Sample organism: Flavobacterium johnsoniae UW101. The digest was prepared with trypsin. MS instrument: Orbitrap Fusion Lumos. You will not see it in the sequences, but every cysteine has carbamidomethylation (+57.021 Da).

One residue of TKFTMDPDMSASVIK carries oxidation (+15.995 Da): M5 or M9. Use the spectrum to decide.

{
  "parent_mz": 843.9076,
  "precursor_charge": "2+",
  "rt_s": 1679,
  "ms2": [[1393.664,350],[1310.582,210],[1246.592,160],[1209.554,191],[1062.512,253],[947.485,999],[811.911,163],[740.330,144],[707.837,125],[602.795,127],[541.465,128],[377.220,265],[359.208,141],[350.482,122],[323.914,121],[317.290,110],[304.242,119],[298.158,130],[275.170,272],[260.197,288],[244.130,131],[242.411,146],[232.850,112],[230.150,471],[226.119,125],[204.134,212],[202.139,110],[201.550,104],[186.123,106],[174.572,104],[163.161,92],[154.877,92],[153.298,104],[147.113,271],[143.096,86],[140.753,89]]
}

b6 at 740.330, y9 at 947.485 and y10 at 1062.512: consistent with M5, not with M9. The residue carrying it is M5: TKFTM[Oxidation]DPDMSASVIK.

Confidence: confident, 99%
Peak assignments: y1 at 147.11 | y2 at 260.20 | y9 at 947.49 | y10 at 1062.51 | y11 at 1209.55 | b2 at 230.15 | b3 at 377.22 | b6 at 740.33 | y12-CH4SO at 1246.59 | y13-CH4SO at 1393.66 | b3-H2O at 359.21 | p-CH4SO²⁺ at 811.91